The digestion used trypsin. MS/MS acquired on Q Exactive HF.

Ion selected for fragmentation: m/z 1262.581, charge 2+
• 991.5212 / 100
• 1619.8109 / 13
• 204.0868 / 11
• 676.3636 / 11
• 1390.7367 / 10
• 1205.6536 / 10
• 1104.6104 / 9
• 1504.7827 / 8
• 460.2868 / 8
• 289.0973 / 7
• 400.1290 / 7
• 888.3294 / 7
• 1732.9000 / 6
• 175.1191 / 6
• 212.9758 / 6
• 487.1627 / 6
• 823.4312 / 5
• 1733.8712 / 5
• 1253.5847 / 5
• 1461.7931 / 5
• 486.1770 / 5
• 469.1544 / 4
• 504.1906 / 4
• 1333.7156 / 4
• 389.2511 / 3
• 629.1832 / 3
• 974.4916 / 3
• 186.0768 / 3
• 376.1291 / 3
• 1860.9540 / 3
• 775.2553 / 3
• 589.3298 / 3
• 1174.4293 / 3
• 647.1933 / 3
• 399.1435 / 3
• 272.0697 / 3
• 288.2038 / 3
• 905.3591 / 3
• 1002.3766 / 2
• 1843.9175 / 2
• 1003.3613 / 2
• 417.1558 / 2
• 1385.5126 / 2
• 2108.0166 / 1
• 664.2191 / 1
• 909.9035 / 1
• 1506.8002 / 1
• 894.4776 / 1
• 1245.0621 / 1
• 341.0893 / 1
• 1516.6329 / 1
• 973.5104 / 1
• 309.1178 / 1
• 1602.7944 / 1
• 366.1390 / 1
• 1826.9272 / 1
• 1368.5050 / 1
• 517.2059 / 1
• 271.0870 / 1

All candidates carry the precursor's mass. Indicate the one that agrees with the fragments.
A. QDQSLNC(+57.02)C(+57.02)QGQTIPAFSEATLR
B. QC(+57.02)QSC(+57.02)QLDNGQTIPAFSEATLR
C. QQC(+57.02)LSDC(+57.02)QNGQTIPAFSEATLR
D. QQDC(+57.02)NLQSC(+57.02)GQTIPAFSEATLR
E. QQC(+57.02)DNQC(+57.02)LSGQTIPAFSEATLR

Choice B, QC(+57.02)QSC(+57.02)QLDNGQTIPAFSEATLR. Looking at matched b and y ions, we get 13 for A, 23 for B, 16 for C, 13 for D and 15 for E.

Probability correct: 0.99
Assigned peaks: {"y_1": 175.1191, "y_2": 288.2038, "y_3": 389.2511, "y_4": 460.2868, "y_5": 589.3298, "y_6": 676.3636, "y_7": 823.4312, "y_8": 894.4776, "y_9": 991.5212, "y_10": 1104.6104, "y_11": 1205.6536, "y_12": 1333.7156, "y_13": 1390.7367, "y_14": 1504.7827, "y_15": 1619.8109, "y_16": 1732.9000, "y_17": 1860.9540, "y_19": 2108.0166, "b_2": 289.0973, "b_3": 417.1558, "b_4": 504.1906, "b_5": 664.2191, "b_7": 905.3591, "y_9-H2O": 973.5104, "y_9-NH3": 974.4916, "y_15-NH3": 1602.7944, "y_17-NH3": 1843.9175, "b_2-H2O": 271.0870, "b_2-NH3": 272.0697, "b_3-H2O": 399.1435, "b_3-NH3": 400.1290, "b_4-H2O": 486.1770, "b_4-NH3": 487.1627, "b_5-NH3": 647.1933, "b_6-NH3": 775.2553, "b_7-NH3": 888.3294, "b_8-H2O": 1002.3766, "b_8-NH3": 1003.3613, "b_10-NH3": 1174.4293, "b_13-NH3": 1516.6329, "precursor-H2O++": 1253.5847, "int. C(+57.02)QS": 376.1291, "int. C(+57.02)QLD": 517.2059}